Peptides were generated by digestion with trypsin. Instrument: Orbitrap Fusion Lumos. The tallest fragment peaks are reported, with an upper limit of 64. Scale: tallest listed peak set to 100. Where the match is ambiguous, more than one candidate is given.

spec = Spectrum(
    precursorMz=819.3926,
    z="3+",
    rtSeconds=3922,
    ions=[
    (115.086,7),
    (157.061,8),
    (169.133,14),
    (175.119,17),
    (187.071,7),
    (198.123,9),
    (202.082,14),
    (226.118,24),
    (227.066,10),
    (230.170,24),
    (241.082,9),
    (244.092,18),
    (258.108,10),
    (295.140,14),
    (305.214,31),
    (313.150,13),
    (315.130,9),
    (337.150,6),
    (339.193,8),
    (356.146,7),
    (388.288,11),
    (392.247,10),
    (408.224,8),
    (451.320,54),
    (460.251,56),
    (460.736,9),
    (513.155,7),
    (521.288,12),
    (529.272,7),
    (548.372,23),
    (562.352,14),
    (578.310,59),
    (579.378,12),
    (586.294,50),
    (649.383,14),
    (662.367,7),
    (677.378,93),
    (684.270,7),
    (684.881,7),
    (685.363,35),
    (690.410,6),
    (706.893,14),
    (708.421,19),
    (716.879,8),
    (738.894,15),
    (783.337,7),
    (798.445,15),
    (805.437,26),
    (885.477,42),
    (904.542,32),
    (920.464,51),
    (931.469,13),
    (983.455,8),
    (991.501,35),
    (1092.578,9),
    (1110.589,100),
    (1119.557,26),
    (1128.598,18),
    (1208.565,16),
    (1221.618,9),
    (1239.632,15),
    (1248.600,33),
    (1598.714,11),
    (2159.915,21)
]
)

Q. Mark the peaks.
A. 175.119 is y1 | 460.251 is y4 | 684.270 is y6 | 783.337 is y7 | 983.455 is y9 | 1208.565 is y11 | 392.247 is b1 | 521.288 is b2 | 578.310 is b3 | 677.378 is b4 | 805.437 is b5 | 920.464 is b6 | 991.501 is b7 | 1119.557 is b8 | 1248.600 is b9 | 529.272 is y5-H3PO4 | 586.294 is y6-H3PO4 | 685.363 is y7-H3PO4 | 798.445 is y8-H3PO4 | 885.477 is y9-H3PO4 | 1110.589 is y11-H3PO4 | 1239.632 is y12-H3PO4 | 649.383 is a4 | 187.071 is internal-EG | 198.123 is internal-PQ-CO | 226.118 is internal-PQ | 244.092 is internal-QD | 258.108 is internal-QE | 295.140 is internal-PQS-H2O | 313.150 is internal-PQS | 315.130 is internal-QDA | 305.214 is whole tag

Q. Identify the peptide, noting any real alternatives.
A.
  (tmtpro)-SEGVQDAQEPQSLVGS(ph)PSTR: 0.99

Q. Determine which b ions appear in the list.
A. b1, b2, b3, b4, b5, b6, b7, b8 and b9.